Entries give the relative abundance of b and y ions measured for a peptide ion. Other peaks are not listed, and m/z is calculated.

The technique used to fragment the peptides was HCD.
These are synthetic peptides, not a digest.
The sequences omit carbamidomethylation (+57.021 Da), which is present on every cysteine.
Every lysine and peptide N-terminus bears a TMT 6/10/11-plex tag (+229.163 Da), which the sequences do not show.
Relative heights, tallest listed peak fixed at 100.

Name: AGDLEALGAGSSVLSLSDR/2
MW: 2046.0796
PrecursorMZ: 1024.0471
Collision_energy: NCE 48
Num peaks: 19
175.119 51 y1
290.146 5 y2
301.207 17 b1
358.229 9 b2
377.178 6 y3
473.256 100 b3
490.262 2 y4
577.294 4 y5
586.340 17 b4
690.378 3 y6
715.382 49 b5
786.419 36 b6
876.479 2 y8
899.504 8 b7
956.525 6 b8
1027.562 2 b9
1084.584 2 b10
1148.591 3 y12
1261.675 2 y13

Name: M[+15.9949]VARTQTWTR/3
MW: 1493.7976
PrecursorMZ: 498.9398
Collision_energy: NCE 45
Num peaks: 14
175.119 100 y1
276.167 20 y2
282.150 2 y4(2+)
377.206 10 b1
462.246 23 y3
474.754 3 y7(2+)
476.274 12 b2
510.273 8 y8(2+)
559.807 17 y9(2+)
563.294 33 y4
691.352 35 y5
792.400 30 y6
1019.538 2 y8
1118.607 3 y9

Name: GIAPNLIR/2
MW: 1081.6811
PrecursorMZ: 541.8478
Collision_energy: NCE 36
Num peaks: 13
175.119 77 y1
287.192 20 b1
288.203 5 y2
400.276 24 b2
401.287 6 y3
471.313 75 b3
568.366 1 b4
612.383 21 y5
682.409 100 b5
683.420 35 y6
795.493 66 b6
796.504 22 y7
908.577 22 b7

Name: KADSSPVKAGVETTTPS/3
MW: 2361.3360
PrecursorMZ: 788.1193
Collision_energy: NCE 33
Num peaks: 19
203.103 100 y2
294.218 1 b1(2+)
304.150 11 y3
387.250 23 b3(2+)
430.766 2 b4(2+)
474.282 6 b5(2+)
572.342 3 b7(2+)
587.428 3 b1
750.971 8 b8(2+)
773.492 7 b3
786.490 7 b9(2+)
815.001 5 b10(2+)
860.524 2 b4
864.535 7 b11(2+)
929.056 11 b12(2+)
947.556 1 b5
979.580 6 b13(2+)
1030.104 8 b14(2+)
1080.628 4 b15(2+)

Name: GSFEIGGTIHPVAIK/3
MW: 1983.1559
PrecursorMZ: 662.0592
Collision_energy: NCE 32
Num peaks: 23
376.276 15 y1
378.763 17 y5(2+)
447.292 17 y6(2+)
489.360 12 y2
521.292 1 b3
560.397 27 y3
611.379 1 y10(2+)
614.830 42 b10(2+)
650.335 9 b4
659.465 12 y4
663.356 4 b11(2+)
667.922 2 y11(2+)
712.890 6 b12(2+)
748.409 5 b13(2+)
756.518 100 y5
763.419 8 b5
804.951 2 b14(2+)
820.440 3 b6
877.462 5 b7
893.577 5 y6
978.509 24 b8
1091.593 33 b9
1228.652 6 b10

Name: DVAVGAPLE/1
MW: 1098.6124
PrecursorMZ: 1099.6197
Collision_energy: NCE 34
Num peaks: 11
261.145 4 y2
345.197 46 b1
358.197 14 y3
429.234 2 y4
444.266 51 b2
515.303 100 b3
614.371 45 b4
671.393 88 b5
742.430 45 b6
839.482 2 b7
952.567 2 b8

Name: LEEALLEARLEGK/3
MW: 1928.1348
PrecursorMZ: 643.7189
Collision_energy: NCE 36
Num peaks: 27
343.254 15 b1
376.276 6 y1
416.266 2 y5(2+)
433.297 34 y2
451.785 100 y6(2+)
472.297 13 b2
516.306 2 y7(2+)
562.340 22 y3
572.848 3 y8(2+)
601.339 17 b3
627.866 13 b9(2+)
629.390 6 y9(2+)
664.909 15 y10(2+)
672.377 27 b4
675.424 27 y4
684.408 1 b10(2+)
729.430 15 y11(2+)
748.930 9 b11(2+)
777.440 2 b12(2+)
785.461 42 b5
793.951 21 y12(2+)
898.545 21 b6
1027.587 26 b7
1031.605 2 y7
1098.624 3 b8
1144.689 2 y8
1257.773 2 y9

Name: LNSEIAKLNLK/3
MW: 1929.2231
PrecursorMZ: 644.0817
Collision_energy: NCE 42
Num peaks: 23
343.254 71 b1
376.276 100 y1
457.297 45 b2
489.360 43 y2
537.376 17 y5(2+)
544.329 24 b3
572.895 21 y6(2+)
603.403 67 y3
607.879 48 b7(2+)
629.437 22 y7(2+)
664.421 17 b8(2+)
673.372 81 b4
693.958 7 y8(2+)
716.487 52 y4
721.443 40 b9(2+)
737.474 16 y9(2+)
777.985 9 b10(2+)
786.456 40 b5
794.495 28 y10(2+)
857.493 29 b6
1073.745 7 y5
1144.782 10 y6
1214.751 3 b7

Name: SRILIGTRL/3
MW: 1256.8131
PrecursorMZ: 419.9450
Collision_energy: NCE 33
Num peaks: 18
132.102 9 y1
223.640 1 y4(2+)
237.155 56 b2(2+)
280.182 3 y5(2+)
288.203 3 y2
293.697 4 b3(2+)
317.202 4 b1
350.239 14 b4(2+)
389.251 4 y3
406.781 9 b5(2+)
435.292 21 b6(2+)
446.272 100 y4
471.316 2 y8(2+)
473.303 2 b2
485.816 24 b7(2+)
559.356 58 y5
672.440 20 y6
785.524 9 y7

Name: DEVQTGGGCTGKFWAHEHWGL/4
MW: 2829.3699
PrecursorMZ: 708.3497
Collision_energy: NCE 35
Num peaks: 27
132.102 3 y1
189.123 2 y2
345.197 22 b1
375.203 6 y3
474.240 100 b2
512.262 14 y4
573.308 80 b3
641.304 3 y5
701.367 28 b4
778.363 4 y6
786.386 2 y19(3+)
798.917 3 y11(2+)
802.414 4 b5
824.922 2 b12(2+)
859.436 3 b6
898.456 1 b13(2+)
916.457 2 b7
929.456 1 y13(2+)
957.967 4 y14(2+)
973.479 2 b8
986.478 3 y15(2+)
991.496 1 b14(2+)
1014.989 4 y16(2+)
1035.479 1 y8
1065.512 3 y17(2+)
1095.544 1 b16(2+)
1182.548 1 y9

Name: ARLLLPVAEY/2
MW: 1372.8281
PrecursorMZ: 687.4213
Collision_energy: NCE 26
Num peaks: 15
182.081 4 y1
311.124 3 y2
382.161 3 y3
398.784 5 b5(2+)
447.310 6 b6(2+)
496.845 16 b7(2+)
532.363 28 b8(2+)
578.282 14 y5
596.884 100 b9(2+)
683.477 4 b4
691.366 2 y6
796.561 17 b5
992.682 11 b7
1063.719 12 b8
1192.761 4 b9

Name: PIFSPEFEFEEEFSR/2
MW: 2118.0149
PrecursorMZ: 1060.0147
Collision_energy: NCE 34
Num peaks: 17
175.119 25 y1
262.151 10 y2
409.219 25 y3
440.307 100 b2
538.262 35 y4
587.375 82 b3
667.305 36 y5
674.407 89 b4
900.503 27 b6
943.416 21 y7
1047.571 11 b7
1176.614 21 b8
1219.527 13 y9
1445.622 45 y11
1452.725 9 b10
1532.654 21 y12
1679.722 20 y13

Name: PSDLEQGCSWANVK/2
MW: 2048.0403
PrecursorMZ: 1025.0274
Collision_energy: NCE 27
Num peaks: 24
376.276 75 y1
414.255 12 b2
475.344 24 y2
529.282 100 b3
589.387 28 y3
642.366 19 b4
660.424 21 y4
771.409 35 b5
846.503 11 y5
899.467 24 b6
933.536 13 y6
956.489 8 b7
1093.566 5 y7
1116.519 9 b8
1150.588 17 y8
1203.551 8 b9
1278.646 13 y9
1389.631 7 b10
1407.689 6 y10
1460.668 6 b11
1520.773 21 y11
1574.711 6 b12
1635.800 2 y12
1673.779 6 b13